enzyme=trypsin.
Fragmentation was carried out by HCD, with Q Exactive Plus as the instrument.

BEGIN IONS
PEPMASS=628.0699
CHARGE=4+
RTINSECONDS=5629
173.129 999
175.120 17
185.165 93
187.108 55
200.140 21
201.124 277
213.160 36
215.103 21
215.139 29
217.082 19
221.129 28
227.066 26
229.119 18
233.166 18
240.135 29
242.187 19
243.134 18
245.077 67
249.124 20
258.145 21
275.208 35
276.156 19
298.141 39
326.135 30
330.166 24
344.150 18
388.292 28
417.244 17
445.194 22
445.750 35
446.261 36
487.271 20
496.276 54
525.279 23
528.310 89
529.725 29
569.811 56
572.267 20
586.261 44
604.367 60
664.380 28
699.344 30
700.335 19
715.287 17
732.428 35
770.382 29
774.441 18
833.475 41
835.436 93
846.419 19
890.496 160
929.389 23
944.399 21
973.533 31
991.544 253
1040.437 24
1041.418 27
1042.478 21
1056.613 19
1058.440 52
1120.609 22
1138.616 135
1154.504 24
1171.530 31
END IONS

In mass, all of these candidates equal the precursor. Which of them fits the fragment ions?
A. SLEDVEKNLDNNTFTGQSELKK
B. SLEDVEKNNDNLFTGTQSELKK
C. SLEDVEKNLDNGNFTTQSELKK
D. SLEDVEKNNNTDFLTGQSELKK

Candidate B: SLEDVEKNNDNLFTGTQSELKK. Count the b and y ions that match: 12 for A, 16 for B, 10 for C and 11 for D.

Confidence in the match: 99%
What each peak is: y2 275.208, y3 388.292, y5 604.367, y6 732.428, y7 833.475, y7²⁺ 417.244, y8 890.496, y8²⁺ 445.750, y9 991.544, y9²⁺ 496.276, y10 1138.616, y10²⁺ 569.811, y20³⁺ 770.382, b2 201.124, b3 330.166, b4 445.194, y9-H2O 973.533, y9-H2O²⁺ 487.271, y10-H2O 1120.609, y15-NH3²⁺ 846.419, a2 173.129, DV-CO internal 187.108, DV internal 215.103, LE-CO internal 215.139, SE internal 217.082, FT-CO internal 221.129, ED-H2O internal 227.066, VE internal 229.119, EK-H2O internal 240.135, LK internal 242.187, LE internal 243.134, ED internal 245.077, FT internal 249.124, EK internal 258.145